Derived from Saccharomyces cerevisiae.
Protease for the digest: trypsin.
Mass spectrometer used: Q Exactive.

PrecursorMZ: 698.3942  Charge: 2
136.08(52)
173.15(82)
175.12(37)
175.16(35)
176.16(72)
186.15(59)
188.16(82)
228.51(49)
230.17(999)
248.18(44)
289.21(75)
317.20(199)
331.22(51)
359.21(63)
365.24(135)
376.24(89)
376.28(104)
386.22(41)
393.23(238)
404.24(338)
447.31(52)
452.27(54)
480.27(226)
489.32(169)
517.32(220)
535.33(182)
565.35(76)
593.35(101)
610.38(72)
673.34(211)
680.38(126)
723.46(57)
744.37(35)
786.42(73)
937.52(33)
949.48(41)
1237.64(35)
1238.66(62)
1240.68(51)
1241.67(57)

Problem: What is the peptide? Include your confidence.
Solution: [TMT6plex]-EQADIYAK[TMT6plex]
Reliability: 99%

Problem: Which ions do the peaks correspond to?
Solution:
m/z 136.08: immonium Y
m/z 230.17: whole tag
m/z 331.22: a(1)
m/z 359.21: b(1)
m/z 376.28: y(1)
m/z 447.31: y(2)
m/z 593.35: y(3)-NH3
m/z 610.38: y(3)
m/z 673.34: b(4)
m/z 723.46: y(4)
m/z 786.42: b(5)
m/z 949.48: b(6)

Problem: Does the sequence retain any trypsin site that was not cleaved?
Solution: No missed sites.